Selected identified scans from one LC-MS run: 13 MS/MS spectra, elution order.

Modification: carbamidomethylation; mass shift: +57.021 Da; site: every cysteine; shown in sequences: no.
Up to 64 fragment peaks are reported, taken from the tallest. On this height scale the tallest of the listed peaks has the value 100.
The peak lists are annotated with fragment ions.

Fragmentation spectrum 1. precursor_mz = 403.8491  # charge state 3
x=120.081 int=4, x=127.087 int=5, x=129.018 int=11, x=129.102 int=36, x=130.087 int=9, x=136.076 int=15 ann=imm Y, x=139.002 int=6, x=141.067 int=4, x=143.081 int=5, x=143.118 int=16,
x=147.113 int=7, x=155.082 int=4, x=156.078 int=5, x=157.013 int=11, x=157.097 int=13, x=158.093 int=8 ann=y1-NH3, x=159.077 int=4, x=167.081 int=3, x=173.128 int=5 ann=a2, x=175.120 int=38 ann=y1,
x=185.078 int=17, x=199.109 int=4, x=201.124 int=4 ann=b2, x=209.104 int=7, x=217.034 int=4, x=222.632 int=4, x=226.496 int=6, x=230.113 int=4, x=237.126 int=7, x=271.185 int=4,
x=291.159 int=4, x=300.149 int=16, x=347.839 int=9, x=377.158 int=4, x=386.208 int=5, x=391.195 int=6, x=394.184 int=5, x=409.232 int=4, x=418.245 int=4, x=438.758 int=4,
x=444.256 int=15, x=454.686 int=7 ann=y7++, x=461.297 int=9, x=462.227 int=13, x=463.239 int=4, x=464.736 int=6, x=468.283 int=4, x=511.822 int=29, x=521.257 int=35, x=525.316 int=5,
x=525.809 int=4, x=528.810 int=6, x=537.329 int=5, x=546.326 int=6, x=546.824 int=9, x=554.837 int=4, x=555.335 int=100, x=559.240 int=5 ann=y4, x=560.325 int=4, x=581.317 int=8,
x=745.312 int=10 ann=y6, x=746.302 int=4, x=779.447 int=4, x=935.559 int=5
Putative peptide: VTTYGESHCR (prob. 0.90)

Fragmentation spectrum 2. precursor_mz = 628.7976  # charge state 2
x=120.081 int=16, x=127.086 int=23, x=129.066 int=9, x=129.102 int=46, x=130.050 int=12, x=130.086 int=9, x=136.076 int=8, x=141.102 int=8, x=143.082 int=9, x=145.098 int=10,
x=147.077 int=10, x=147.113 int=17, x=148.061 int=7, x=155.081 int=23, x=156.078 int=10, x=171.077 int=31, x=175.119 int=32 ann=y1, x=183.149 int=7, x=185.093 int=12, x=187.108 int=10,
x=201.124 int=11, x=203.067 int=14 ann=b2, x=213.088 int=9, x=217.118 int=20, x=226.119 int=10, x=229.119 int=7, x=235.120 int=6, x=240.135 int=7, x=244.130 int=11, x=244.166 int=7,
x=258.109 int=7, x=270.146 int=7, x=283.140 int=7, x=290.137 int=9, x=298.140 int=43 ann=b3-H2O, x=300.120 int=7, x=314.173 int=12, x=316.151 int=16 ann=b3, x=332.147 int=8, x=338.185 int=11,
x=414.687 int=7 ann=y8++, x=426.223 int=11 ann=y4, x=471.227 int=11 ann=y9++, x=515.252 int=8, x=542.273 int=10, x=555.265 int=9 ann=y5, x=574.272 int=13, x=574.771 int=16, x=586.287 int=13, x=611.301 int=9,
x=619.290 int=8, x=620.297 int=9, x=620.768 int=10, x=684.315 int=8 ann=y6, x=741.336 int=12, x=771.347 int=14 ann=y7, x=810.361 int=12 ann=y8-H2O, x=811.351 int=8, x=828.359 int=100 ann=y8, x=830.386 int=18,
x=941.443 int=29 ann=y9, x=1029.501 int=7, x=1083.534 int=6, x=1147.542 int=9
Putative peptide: DSLIGSEEGHGR (prob. 0.99)

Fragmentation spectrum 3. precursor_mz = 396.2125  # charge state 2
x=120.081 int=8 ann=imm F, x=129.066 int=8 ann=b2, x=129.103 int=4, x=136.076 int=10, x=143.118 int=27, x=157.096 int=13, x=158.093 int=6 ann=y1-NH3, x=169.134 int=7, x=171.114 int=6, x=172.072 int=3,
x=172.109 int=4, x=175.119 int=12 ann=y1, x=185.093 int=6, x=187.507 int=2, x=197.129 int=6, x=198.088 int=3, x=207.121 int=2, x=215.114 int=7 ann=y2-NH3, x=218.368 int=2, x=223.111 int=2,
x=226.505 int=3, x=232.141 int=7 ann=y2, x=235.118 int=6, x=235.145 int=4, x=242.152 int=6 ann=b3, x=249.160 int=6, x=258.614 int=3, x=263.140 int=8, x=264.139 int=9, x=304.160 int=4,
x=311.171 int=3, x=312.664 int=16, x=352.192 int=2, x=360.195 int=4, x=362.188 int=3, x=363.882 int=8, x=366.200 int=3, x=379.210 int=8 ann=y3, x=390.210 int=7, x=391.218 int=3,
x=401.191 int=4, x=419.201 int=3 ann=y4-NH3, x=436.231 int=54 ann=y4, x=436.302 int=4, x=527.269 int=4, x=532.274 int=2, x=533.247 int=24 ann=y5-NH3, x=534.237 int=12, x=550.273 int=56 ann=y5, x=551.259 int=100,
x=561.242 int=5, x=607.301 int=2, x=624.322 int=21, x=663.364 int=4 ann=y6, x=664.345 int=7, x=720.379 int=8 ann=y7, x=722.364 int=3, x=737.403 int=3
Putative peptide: AGINGFGR (prob. 0.99)

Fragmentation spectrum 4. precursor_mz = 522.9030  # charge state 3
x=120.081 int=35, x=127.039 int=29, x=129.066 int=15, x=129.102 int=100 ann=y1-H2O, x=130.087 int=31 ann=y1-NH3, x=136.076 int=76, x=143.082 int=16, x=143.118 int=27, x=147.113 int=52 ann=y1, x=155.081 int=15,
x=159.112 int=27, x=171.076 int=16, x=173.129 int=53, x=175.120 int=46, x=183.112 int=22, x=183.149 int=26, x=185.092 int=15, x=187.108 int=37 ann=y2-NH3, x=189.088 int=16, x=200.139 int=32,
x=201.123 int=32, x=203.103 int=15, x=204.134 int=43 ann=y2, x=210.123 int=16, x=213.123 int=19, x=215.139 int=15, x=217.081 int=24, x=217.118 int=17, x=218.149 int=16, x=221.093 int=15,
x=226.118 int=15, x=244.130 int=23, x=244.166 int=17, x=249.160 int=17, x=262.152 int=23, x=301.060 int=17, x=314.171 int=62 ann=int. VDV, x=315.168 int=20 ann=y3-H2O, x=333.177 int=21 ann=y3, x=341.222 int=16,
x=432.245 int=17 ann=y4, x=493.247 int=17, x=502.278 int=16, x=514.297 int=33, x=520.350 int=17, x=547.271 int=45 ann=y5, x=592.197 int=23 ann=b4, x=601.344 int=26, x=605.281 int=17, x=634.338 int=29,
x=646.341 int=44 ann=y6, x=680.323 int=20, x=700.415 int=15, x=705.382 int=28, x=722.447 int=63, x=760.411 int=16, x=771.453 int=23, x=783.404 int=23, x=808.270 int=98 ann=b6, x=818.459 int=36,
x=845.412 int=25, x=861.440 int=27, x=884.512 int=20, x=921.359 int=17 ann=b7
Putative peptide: CRCDTDIVDVEGK (prob. 0.99)

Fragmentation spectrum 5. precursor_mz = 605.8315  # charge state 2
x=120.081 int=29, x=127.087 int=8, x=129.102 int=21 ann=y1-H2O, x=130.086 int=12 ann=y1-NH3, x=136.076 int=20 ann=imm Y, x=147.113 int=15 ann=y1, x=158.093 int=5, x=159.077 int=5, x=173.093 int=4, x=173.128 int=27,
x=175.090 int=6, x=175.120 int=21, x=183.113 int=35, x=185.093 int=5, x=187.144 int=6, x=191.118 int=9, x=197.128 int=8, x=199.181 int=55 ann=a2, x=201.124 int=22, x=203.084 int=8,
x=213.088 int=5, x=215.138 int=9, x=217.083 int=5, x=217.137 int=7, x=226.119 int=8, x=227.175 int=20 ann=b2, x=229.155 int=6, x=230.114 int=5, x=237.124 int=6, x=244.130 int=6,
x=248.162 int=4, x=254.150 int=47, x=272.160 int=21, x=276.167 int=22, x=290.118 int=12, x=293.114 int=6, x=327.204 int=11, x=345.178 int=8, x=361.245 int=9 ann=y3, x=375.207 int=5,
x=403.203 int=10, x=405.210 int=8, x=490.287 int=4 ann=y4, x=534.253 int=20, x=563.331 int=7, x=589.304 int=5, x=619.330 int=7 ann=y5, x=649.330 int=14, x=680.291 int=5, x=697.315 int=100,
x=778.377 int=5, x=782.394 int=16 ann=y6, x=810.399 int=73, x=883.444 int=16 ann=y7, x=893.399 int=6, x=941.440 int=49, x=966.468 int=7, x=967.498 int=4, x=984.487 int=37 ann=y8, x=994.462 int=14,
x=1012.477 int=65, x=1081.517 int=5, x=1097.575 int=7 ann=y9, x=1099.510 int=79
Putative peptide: ILTTYEETLK (prob. 0.99)

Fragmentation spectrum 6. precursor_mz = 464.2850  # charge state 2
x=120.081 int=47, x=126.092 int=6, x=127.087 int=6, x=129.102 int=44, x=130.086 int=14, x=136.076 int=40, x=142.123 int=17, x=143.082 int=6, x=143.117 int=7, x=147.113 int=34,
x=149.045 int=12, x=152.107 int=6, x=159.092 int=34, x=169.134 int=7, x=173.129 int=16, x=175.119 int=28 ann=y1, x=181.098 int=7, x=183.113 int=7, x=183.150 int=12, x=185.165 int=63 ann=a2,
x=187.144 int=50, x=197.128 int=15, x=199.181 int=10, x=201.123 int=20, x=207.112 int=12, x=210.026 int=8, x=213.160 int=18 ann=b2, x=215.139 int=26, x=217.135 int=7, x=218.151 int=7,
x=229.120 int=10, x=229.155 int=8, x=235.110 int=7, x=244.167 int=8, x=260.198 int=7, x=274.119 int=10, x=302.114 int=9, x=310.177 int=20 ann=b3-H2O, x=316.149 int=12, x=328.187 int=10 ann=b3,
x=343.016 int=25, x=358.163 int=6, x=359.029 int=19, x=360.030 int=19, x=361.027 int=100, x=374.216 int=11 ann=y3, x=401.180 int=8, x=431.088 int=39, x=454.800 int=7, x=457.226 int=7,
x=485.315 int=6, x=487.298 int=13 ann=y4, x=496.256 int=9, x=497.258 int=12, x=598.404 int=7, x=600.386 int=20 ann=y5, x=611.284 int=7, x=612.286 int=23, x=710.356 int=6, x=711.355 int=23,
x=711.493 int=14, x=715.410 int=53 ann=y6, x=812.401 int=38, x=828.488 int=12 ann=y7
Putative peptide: VLDLLAQR (prob. 0.99)

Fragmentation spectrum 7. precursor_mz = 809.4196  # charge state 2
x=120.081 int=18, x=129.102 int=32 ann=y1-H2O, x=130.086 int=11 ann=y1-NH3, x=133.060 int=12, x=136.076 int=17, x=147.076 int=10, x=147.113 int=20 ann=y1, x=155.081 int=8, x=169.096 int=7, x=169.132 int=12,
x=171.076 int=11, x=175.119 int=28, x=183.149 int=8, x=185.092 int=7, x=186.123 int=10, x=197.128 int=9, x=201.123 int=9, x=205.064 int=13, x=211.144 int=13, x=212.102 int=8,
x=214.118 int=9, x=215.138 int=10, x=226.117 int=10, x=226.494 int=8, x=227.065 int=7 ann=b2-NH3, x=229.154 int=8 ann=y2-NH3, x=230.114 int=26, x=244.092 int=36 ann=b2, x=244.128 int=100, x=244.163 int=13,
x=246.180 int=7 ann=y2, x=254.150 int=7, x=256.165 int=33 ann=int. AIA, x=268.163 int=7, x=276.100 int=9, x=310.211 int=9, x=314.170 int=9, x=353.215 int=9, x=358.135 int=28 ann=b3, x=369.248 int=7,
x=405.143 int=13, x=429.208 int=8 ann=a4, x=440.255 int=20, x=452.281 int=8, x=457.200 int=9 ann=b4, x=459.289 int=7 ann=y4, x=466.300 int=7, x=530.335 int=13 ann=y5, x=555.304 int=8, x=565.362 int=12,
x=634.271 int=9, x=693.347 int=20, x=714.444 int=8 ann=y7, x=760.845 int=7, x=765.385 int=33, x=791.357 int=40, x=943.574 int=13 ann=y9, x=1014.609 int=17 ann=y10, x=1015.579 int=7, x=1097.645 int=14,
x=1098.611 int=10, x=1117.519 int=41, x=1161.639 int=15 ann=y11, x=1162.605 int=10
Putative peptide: DQNVM(ox)ATQAIANVVK (prob. 0.99)

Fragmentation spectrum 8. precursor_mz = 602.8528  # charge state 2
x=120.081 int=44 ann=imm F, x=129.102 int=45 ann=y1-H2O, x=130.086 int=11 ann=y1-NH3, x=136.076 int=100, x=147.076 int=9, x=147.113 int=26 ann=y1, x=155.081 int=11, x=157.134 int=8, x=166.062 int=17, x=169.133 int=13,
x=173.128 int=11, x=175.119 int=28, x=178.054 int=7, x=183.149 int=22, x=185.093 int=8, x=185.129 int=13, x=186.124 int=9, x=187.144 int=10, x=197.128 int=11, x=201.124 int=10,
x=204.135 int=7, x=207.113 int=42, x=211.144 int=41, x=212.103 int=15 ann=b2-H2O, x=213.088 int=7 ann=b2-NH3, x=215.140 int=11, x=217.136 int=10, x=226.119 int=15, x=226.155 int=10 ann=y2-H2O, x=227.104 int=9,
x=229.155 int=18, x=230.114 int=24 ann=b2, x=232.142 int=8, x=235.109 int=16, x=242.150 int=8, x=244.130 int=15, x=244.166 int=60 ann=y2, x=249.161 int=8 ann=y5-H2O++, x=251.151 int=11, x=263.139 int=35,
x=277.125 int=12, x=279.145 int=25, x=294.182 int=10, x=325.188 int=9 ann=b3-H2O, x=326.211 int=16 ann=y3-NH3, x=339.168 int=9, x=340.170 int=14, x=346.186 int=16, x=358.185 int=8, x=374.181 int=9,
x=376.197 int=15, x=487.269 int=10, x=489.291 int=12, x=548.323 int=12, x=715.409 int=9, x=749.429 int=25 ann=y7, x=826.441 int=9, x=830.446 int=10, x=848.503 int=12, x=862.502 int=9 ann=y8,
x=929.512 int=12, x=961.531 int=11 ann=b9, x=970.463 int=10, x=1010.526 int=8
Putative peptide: QTLLFSATVPK (prob. 0.99)

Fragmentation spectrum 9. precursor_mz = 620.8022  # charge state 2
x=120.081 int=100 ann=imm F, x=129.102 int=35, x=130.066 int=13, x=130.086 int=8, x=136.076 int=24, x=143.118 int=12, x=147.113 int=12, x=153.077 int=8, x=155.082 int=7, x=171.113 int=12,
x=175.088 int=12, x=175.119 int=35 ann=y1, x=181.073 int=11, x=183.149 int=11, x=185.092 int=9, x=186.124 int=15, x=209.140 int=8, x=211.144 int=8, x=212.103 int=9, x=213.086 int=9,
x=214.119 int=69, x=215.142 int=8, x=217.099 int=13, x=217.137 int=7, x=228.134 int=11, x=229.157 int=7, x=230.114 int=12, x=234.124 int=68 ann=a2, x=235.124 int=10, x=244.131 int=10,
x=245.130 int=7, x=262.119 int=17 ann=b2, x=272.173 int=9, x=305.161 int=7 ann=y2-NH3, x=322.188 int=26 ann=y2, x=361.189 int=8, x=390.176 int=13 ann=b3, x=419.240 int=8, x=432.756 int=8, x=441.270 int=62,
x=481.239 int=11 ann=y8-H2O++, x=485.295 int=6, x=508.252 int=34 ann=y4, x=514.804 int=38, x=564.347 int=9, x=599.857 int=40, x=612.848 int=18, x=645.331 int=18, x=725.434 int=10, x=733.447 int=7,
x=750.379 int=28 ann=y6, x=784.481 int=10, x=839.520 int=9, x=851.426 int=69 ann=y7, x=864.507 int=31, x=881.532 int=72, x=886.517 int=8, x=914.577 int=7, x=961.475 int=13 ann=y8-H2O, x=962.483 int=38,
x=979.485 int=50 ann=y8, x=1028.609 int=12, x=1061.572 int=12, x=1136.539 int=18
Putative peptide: NFQTELGEFR (prob. 0.99)

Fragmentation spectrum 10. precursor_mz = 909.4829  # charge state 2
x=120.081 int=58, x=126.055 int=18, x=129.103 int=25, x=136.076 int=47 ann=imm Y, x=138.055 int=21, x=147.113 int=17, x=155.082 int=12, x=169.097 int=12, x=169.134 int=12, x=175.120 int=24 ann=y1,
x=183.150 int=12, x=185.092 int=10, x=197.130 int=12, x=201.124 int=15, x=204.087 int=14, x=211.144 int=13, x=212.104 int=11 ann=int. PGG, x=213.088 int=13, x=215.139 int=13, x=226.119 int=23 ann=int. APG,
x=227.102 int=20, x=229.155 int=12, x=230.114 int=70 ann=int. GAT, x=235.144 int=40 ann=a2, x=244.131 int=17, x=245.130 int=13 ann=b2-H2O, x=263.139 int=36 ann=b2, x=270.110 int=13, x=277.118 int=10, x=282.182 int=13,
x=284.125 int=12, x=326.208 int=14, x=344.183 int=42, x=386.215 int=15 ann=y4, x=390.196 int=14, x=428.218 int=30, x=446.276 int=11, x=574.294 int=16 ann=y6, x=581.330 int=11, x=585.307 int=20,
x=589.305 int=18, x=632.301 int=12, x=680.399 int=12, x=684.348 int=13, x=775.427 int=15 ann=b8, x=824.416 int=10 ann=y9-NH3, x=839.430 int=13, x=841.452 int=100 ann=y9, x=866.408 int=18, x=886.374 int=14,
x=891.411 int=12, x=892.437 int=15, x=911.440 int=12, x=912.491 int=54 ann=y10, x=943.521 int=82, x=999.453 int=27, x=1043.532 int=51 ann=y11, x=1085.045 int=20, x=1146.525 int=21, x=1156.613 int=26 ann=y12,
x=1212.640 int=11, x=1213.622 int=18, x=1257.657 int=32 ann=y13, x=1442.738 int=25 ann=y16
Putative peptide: YVLGGATLMAPGLTSPGGR (prob. 0.99)

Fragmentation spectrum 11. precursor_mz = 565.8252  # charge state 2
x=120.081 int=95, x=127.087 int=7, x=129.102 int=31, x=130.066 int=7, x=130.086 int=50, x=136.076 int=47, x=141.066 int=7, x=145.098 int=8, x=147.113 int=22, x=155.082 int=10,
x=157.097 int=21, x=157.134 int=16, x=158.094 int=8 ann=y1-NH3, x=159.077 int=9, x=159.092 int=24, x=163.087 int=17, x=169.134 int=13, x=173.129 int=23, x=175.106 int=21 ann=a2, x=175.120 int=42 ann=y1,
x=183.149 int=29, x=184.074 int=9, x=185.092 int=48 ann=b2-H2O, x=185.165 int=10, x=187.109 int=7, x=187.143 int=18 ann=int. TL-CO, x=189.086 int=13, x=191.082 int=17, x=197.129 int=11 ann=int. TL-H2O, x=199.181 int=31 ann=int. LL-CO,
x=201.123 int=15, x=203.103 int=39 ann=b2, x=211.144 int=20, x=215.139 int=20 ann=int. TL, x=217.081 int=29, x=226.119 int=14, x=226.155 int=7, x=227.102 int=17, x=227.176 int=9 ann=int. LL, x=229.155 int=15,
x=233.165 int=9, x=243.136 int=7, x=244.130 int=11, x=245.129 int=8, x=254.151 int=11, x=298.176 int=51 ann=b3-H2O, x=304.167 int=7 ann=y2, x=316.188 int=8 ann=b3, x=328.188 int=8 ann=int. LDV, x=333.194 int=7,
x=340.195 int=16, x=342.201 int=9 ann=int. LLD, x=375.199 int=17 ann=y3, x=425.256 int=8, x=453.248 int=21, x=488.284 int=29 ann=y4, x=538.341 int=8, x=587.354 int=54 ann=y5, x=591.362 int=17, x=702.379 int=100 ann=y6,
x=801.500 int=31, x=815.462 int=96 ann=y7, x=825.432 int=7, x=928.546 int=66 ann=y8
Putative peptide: TTLLDVLAER (prob. 0.99)

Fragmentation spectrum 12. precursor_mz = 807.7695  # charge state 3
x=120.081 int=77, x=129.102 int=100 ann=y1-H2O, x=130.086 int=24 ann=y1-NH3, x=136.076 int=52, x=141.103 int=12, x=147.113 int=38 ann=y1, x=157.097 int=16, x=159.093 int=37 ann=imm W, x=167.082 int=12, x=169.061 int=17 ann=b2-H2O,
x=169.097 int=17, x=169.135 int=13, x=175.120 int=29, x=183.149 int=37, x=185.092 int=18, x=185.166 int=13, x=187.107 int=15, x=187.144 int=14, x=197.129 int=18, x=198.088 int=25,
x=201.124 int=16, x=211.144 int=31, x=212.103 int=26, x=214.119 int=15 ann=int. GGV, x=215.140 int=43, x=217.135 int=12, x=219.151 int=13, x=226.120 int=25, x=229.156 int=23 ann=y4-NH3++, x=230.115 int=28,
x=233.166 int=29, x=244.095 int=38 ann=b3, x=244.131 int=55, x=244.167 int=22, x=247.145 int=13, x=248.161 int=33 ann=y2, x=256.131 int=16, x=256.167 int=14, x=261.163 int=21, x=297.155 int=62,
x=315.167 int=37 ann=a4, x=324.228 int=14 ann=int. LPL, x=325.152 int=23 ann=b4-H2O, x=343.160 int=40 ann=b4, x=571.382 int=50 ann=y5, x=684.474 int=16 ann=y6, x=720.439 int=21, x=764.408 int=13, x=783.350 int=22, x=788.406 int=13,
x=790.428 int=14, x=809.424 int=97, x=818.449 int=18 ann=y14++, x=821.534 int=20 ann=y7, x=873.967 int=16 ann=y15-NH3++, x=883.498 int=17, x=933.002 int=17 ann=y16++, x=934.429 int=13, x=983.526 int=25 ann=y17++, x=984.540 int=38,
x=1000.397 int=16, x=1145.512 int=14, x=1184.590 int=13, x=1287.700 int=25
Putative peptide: EGGVITTQGSENQWLHLPLITK (prob. 0.90)

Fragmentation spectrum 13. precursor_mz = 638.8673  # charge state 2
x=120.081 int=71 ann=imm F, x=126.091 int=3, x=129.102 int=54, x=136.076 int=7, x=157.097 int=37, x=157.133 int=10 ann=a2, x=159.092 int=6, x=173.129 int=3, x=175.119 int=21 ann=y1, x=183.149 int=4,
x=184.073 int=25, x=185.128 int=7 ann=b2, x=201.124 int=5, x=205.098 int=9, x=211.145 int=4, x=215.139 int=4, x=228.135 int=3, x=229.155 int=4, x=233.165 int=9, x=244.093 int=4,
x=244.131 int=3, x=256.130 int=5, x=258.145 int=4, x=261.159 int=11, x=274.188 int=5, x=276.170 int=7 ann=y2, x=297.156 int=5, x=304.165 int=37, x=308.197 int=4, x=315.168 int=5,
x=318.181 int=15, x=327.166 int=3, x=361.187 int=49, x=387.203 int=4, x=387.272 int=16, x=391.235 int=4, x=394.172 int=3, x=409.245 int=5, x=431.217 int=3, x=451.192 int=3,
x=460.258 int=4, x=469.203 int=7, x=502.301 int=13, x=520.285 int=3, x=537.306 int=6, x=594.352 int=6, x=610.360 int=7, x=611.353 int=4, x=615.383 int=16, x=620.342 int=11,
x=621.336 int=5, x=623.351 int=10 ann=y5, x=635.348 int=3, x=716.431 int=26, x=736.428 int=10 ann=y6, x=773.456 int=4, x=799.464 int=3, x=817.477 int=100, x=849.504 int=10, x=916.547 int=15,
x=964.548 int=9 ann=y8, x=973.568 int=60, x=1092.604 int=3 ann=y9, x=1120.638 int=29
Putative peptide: ALQDLISLFTR (prob. 0.99)

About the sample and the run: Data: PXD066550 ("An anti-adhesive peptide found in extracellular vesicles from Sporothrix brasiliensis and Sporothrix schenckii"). Species of origin: Sporothrix sp. Peptides were produced with trypsin as the protease. Which instrument and fragmentation? Orbitrap Exploris 480 and HCD.